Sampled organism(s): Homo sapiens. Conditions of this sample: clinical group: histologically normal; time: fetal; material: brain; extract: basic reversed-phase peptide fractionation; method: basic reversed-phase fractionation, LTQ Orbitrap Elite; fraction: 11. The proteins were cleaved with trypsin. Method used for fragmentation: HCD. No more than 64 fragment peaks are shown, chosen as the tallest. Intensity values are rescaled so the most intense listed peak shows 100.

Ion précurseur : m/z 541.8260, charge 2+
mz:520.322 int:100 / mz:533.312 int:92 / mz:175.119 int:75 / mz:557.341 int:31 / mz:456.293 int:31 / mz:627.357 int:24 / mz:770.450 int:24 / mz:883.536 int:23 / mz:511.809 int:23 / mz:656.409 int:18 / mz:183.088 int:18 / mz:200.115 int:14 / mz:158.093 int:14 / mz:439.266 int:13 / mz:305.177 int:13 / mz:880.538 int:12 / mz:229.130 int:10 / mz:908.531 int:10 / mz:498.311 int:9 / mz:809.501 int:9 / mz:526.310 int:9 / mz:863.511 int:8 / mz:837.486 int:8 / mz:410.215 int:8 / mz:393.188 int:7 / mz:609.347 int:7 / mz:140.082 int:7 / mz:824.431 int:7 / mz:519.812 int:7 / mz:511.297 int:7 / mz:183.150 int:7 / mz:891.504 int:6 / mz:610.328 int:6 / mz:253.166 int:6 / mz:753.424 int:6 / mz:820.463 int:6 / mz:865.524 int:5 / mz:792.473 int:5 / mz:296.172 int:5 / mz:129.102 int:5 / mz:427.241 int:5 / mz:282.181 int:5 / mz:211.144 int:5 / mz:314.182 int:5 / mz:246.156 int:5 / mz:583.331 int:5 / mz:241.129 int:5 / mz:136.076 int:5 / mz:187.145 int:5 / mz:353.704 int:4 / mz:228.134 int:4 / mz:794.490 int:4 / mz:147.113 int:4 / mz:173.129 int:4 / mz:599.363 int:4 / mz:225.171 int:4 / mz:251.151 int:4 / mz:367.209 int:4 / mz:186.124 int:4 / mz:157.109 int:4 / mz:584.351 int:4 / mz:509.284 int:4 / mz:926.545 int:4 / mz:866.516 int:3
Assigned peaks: 175.119 is y1 +R | 246.156 is y2 +A | 456.293 is y4 +PL | 557.341 is y5 +T | 656.409 is y6 +V | 770.450 is y7 +N | 883.536 is y8 +L | 200.115 is b1 +[Carbamyl]-R | 427.241 is b3 +LN | 526.310 is b4 +V | 627.357 is b5 +T | 314.182 is b5^2+ | 837.486 is b7 +PL | 908.531 is b8 +A | 157.109 is y1-18 | 158.093 is y1-17 | 229.130 is y2-17 | 439.266 is y4-17 | 753.424 is y7-17 | 865.524 is y8-18 | 866.516 is y8-17 | 296.172 is b2-17 | 410.215 is b3-17 | 509.284 is b4-17 | 609.347 is b5-18 | 610.328 is b5-17 | 305.177 is b5-18^2+ | 353.704 is b6-18^2+ | 820.463 is b7-17 | 891.504 is b8-17 | 498.311 is a4 | 599.363 is a5 | 809.501 is a7 | 880.538 is a8 | 533.312 is parent-17^2+ | 183.150 is int PL-28 | 211.144 is int PL | 228.134 is int LN | 282.181 is int PLA
Peptide call: [Carbamyl]-RLNVTPLAR
Confidence: 0.99
Mods: carbamylation on the N-terminus; Cleavages seen: 7 of 8; Protein: Acetyl-CoA acetyltransferase, mitochondrial (ACAT1, P24752); Position in protein: 303-311; Neutral mass: 1081.637 Da; Order not shown by the fragments: P6-L7